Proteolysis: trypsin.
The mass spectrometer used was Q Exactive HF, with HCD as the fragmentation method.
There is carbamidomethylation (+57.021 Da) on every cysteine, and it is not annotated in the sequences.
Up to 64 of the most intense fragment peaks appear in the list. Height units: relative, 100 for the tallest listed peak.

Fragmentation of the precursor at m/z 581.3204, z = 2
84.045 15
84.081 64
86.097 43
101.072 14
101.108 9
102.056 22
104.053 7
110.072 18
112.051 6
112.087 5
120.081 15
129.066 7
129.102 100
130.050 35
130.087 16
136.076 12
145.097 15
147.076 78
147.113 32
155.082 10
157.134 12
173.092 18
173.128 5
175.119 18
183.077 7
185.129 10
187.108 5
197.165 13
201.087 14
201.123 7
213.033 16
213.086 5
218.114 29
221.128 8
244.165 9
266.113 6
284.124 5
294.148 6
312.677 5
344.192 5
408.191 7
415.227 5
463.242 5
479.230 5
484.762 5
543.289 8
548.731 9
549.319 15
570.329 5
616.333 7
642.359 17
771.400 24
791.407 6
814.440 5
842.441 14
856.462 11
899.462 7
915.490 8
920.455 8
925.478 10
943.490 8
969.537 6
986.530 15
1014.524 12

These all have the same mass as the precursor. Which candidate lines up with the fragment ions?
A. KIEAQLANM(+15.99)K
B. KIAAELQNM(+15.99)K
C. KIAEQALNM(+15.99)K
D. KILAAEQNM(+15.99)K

Answer: A
b and y ions matched: 7 for A, 4 for B, 5 for C and 4 for D.

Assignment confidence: 0.99
Explained peaks:
ion	m/z
Imm-E-18	84.05
Imm-K-17	84.08
Imm-L/I	86.10
Imm-Q	101.07
a1	101.11
Imm-E	102.06
Imm-M	104.05
y1-18	129.10
y1-17	130.09
y1	147.11
y2	294.15
y3-64	344.19
y3	408.19
y4-64	415.23
y4	479.23
precursor-64^2+	549.32
b5	570.33
y7	791.41
y8	920.46
y9-64	969.54